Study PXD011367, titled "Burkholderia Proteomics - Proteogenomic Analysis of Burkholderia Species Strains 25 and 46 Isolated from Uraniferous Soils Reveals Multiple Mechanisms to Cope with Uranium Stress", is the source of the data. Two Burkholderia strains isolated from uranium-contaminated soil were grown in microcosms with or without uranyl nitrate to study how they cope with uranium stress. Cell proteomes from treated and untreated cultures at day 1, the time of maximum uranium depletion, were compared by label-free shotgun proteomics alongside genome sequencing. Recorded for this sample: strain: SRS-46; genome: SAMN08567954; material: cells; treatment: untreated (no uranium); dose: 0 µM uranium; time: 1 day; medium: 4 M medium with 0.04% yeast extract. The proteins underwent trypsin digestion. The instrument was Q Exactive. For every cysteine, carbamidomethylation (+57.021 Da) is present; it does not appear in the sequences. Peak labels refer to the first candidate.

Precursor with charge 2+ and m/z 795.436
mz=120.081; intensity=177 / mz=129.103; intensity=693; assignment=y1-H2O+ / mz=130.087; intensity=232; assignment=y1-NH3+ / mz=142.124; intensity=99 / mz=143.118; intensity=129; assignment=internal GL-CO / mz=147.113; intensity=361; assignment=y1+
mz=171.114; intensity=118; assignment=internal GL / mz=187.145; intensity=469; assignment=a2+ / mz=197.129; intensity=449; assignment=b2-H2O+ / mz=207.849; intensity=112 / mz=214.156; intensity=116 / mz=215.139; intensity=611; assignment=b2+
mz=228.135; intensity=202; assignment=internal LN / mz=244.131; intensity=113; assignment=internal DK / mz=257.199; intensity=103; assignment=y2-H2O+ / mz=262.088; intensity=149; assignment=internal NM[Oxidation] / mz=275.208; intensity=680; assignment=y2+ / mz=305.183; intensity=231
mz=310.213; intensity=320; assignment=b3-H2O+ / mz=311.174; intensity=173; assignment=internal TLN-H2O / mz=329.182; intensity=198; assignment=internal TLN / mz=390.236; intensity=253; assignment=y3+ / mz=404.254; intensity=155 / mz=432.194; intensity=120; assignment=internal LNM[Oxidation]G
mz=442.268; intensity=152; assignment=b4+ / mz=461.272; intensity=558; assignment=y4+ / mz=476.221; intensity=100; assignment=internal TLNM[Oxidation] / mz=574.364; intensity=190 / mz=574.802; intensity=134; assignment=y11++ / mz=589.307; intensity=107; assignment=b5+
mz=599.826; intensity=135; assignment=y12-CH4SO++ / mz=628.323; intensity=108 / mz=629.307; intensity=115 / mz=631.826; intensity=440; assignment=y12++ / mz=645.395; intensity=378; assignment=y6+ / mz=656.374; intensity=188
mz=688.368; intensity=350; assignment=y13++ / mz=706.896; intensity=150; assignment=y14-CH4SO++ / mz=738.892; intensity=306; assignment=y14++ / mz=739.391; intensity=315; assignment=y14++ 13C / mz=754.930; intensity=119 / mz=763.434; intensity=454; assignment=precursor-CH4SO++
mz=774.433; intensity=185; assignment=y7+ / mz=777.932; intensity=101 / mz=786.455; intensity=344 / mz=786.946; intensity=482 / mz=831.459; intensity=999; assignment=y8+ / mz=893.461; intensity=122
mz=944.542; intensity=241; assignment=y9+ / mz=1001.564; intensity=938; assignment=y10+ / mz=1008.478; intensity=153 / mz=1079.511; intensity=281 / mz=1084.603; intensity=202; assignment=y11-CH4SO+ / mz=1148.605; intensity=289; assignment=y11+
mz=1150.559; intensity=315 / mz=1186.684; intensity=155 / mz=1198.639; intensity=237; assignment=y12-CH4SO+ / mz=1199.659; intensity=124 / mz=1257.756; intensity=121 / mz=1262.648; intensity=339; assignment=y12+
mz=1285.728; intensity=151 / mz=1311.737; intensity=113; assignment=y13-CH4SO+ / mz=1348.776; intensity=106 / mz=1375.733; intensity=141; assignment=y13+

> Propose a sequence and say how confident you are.
  ITLNM[Oxidation]GLGEAIADKK [high, 99%]

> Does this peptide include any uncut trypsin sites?
1 skipped, after K14.

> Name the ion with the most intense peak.
The identity of the m/z 831.459 peak is y8+: the last 8 residues (GEAIADKK), charge 1+.

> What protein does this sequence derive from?
Large ribosomal subunit protein uL5 (rplE, A0A8I1DS95, Burkholderia cepacia), residues 34 to 48; it is shared, with other genes numbering 1.

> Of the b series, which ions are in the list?
b2, b4 and b5.